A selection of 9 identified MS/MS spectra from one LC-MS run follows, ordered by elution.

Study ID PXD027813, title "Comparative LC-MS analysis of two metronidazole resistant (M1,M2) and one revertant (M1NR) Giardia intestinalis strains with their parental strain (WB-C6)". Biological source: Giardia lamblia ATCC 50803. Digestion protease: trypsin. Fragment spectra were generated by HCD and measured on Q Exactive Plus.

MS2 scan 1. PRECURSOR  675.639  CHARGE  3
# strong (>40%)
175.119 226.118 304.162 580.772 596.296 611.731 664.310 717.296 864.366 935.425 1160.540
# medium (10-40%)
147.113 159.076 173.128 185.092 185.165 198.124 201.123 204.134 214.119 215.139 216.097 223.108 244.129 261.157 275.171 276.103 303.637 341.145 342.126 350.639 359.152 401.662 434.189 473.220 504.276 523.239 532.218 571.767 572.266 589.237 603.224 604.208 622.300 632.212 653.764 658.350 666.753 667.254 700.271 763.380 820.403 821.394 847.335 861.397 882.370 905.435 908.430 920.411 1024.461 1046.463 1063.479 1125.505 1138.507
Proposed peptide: C[+57.0215]KDANQFPQN[+0.9840]GVC[+57.0215]SAAAGK at M+1 [strong, 90%]
What each peak is: {"147.113": "y1", "159.076": "SA internal", "198.124": "PQ-CO internal", "204.134": "y2", "214.119": "AAA internal", "226.118": "PQ internal", "244.129": "y6-NH3²⁺", "275.171": "y3", "341.145": "PQN[+0.9840] internal", "350.639": "b6-NH3²⁺", "359.152": "b6²⁺", "504.276": "y6", "523.239": "y11-H2O²⁺", "571.767": "y12-H2O²⁺", "572.266": "y12-NH3²⁺", "580.772": "y12²⁺", "589.237": "b5", "664.310": "y7", "700.271": "b6-NH3", "717.296": "b6", "763.380": "y8", "820.403": "y9", "847.335": "b7-NH3", "864.366": "b7", "935.425": "y10", "1046.463": "y11-NH3", "1063.479": "y11", "1160.540": "y12"}

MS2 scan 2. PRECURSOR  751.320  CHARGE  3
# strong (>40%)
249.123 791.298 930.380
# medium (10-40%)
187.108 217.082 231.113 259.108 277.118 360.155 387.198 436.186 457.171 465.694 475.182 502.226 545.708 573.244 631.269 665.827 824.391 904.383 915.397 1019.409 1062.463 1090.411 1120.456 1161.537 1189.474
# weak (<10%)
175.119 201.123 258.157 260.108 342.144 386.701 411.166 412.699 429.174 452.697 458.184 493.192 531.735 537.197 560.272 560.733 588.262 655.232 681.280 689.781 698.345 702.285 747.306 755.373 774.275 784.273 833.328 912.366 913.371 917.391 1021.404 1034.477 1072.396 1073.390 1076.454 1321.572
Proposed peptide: KPNEAGTGC[+57.0215]FVC[+57.0215]PMEHC[+57.0215]EK at M+1 [very strong, 99%]
What each peak is: {"436.186": "y3", "465.694": "y7²⁺", "531.735": "b10²⁺", "537.197": "y8-NH3²⁺", "545.708": "y8²⁺", "573.244": "y4", "655.232": "PMEHC[+57.0215] internal", "698.345": "b7", "702.285": "y5", "755.373": "b8", "784.273": "PMEHC[+57.0215]E internal", "833.328": "y6", "912.366": "y7-H2O", "913.371": "y7-H2O+i", "915.397": "b9", "930.380": "y7", "1034.477": "a10", "1062.463": "b10", "1072.396": "y8-H2O", "1073.390": "y8-NH3", "1090.411": "y8", "1161.537": "b11", "1189.474": "y9", "1321.572": "b12"}

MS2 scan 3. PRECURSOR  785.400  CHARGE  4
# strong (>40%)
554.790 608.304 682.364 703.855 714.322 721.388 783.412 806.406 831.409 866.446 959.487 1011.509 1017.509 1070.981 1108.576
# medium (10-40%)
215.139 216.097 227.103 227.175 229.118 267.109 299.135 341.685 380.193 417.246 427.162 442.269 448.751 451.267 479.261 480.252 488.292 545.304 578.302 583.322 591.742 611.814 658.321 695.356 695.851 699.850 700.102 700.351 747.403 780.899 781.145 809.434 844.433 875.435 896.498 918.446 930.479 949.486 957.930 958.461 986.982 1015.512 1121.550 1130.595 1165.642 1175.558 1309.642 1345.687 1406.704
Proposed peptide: DILHELPPIHHSVQDPSNPDITHQIER at M+1 [very strong, 99%]
What each peak is: {"215.139": "IT internal", "227.175": "IL internal", "229.118": "b2", "267.109": "HE internal", "299.135": "PSN internal", "341.685": "y5²⁺", "380.193": "LHE internal", "417.246": "y3", "448.751": "y7²⁺", "451.267": "a4", "479.261": "b4", "545.304": "y4", "554.790": "y9²⁺", "583.322": "b10²⁺", "608.304": "b5", "611.814": "y10²⁺", "658.321": "y17³⁺", "682.364": "y5", "699.850": "y24⁴⁺", "700.102": "y24⁴⁺+i", "700.351": "y24⁴⁺+2i", "703.855": "y12²⁺", "721.388": "b6", "780.899": "precursor-NH3⁴⁺", "781.145": "precursor-NH3⁴⁺+i", "783.412": "y6", "806.406": "y21³⁺", "866.446": "b15²⁺", "896.498": "y7", "918.446": "y16²⁺", "949.486": "b17-H2O²⁺", "986.982": "y17²⁺", "1015.512": "b18²⁺", "1108.576": "y9", "1121.550": "b20²⁺", "1165.642": "b10", "1309.642": "y11", "1406.704": "y12"}

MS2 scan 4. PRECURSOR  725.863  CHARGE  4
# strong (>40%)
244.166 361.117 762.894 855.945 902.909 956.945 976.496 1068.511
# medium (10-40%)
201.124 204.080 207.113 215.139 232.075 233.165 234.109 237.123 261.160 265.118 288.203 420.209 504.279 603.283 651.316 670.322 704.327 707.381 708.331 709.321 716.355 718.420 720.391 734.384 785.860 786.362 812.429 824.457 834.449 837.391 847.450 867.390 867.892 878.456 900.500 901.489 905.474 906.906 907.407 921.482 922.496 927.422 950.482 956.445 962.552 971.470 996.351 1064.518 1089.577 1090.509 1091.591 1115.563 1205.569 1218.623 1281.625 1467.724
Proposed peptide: GMN[+0.9840]GPVIAADYVSVGGGYVEKPEHNLPK at M+1 [strong, 90%]
What each peak is: {"244.166": "y2", "361.117": "b4", "670.322": "b7", "734.384": "y13²⁺", "762.894": "y14²⁺", "812.429": "y15²⁺", "834.449": "y7", "855.945": "y16²⁺", "905.474": "y17²⁺", "927.422": "b10", "962.552": "y8", "1091.591": "y9", "1115.563": "y21²⁺"}

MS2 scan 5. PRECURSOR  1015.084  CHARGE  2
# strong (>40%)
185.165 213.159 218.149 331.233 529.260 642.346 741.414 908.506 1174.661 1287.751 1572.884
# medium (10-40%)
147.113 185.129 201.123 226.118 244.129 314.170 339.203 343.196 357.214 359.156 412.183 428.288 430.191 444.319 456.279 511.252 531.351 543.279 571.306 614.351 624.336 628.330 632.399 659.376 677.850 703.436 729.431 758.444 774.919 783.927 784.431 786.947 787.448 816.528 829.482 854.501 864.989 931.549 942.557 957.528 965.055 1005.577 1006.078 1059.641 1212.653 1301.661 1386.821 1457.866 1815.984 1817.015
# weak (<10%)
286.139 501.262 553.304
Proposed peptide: VISGVDAVIDKDLATSLLAK at M+1 [very strong, 99%]
What each peak is: {"147.113": "y1", "185.129": "LA internal", "185.165": "a2", "201.123": "y2-NH3", "213.159": "b2", "218.149": "y2", "244.129": "DK internal", "286.139": "VDA internal", "331.233": "y3", "339.203": "b4-H2O", "357.214": "b4", "359.156": "DKD internal", "428.288": "a5", "444.319": "y4", "456.279": "b5", "531.351": "y5", "553.304": "b6-H2O", "571.306": "b6", "614.351": "a7", "624.336": "b7-H2O", "632.399": "y6", "642.346": "b7", "703.436": "y7", "729.431": "y14²⁺", "741.414": "b8", "783.927": "b16-H2O²⁺", "784.431": "b16-H2O²⁺+i", "786.947": "y15²⁺", "787.448": "y15²⁺+i", "816.528": "y8", "854.501": "b9", "864.989": "y17²⁺", "908.506": "y18²⁺", "931.549": "y9", "965.055": "y19²⁺", "1005.577": "precursor-H2O²⁺", "1006.078": "precursor-NH3²⁺", "1059.641": "y10", "1174.661": "y11", "1212.653": "b12", "1287.751": "y12", "1386.821": "y13", "1457.866": "y14", "1572.884": "y15", "1815.984": "y18"}

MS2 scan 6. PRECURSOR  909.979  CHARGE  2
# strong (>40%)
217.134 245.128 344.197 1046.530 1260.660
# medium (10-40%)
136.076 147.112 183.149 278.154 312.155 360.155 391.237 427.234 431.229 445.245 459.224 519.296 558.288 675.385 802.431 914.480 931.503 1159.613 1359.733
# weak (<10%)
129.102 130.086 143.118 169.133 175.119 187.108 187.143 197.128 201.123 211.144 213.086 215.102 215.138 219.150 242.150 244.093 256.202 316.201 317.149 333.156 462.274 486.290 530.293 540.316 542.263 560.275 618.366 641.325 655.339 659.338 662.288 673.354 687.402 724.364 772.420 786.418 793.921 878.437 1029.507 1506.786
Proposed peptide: VDPFVTLDQQGVGALMK at M+1 [very strong, 99%]
What each peak is: {"129.102": "y1-H2O", "130.086": "y1-NH3", "147.112": "y1", "187.108": "a2", "187.143": "TL-CO internal", "197.128": "TL-H2O internal", "201.123": "VT internal", "213.086": "DP internal", "215.102": "b2", "215.138": "TL internal", "217.134": "PF-CO internal", "242.150": "GAL internal", "244.093": "DQ internal", "245.128": "PF internal", "278.154": "y2", "312.155": "b3", "344.197": "PFV internal", "360.155": "DPF internal", "391.237": "y3", "431.229": "a4", "445.245": "y4-NH3", "459.224": "b4", "462.274": "y4", "519.296": "y5", "530.293": "a5", "558.288": "b5", "618.366": "y6", "641.325": "b6-H2O", "659.338": "b6", "673.354": "PFVTLD internal", "675.385": "y7", "772.420": "b7", "786.418": "y8-NH3", "793.921": "y15-NH3²⁺", "802.431": "y15²⁺", "914.480": "y9-NH3", "931.503": "y9", "1029.507": "y10-NH3", "1046.530": "y10", "1159.613": "y11", "1260.660": "y12", "1359.733": "y13", "1506.786": "y14"}

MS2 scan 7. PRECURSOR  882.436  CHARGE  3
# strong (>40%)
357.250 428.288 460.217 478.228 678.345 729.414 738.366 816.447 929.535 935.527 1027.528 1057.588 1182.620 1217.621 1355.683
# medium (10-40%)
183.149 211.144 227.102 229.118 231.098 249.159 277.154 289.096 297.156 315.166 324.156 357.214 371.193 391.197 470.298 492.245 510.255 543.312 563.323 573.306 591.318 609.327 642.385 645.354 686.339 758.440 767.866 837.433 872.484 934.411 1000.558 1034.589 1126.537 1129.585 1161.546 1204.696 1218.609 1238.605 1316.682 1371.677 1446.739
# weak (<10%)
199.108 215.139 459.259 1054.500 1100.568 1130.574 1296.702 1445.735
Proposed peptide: GMIDTATAGTNVGVPEEQNIEDLLR at M+2 [strong, 85%]
What each peak is: {"645.354": "y5", "678.345": "y11²⁺", "758.440": "y6", "872.484": "y7", "1129.585": "y9", "1355.683": "y11"}

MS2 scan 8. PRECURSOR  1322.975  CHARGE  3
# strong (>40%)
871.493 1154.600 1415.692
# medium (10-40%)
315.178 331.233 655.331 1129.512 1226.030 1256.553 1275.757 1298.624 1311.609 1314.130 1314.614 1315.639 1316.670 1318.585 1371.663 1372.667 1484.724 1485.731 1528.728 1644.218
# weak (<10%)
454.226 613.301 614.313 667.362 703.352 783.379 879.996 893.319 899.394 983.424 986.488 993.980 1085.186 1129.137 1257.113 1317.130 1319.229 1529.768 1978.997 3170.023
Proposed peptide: ITDPDIQSC[+57.0215]VLEIMGTNVATNYITC[+57.0215]PADPNDTLAIK at M+3 [strong, 90%]
What each peak is: {"331.233": "y3", "454.226": "PDIQ internal", "655.331": "b6", "783.379": "b7", "871.493": "y8", "1129.512": "b10", "1154.600": "y11", "1314.614": "y12", "1371.663": "b12", "1372.667": "b12+i", "1415.692": "y13", "1484.724": "b13", "1485.731": "b13+i"}

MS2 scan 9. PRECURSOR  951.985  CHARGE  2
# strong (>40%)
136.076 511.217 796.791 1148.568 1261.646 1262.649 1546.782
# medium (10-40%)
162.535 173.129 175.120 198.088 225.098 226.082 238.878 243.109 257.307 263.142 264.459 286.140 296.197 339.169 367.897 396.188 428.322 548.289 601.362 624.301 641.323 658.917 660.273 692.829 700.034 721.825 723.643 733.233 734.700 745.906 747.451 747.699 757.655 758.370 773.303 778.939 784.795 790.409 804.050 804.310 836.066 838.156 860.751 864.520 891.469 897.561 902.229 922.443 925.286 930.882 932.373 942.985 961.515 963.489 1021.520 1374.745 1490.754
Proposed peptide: QNLGDLIQETLELMER at M+1 [very strong, 99%]
What each peak is: {"175.120": "y1", "225.098": "b2-H2O", "226.082": "b2-NH3", "243.109": "b2", "286.140": "LGD internal", "339.169": "b3-NH3", "396.188": "b4-NH3", "511.217": "b5-NH3", "548.289": "y4", "624.301": "b6-NH3", "641.323": "b6", "790.409": "y6", "891.469": "y7", "942.985": "precursor-NH3²⁺", "1148.568": "y9", "1261.646": "y10", "1262.649": "y10+i", "1374.745": "y11", "1546.782": "y13"}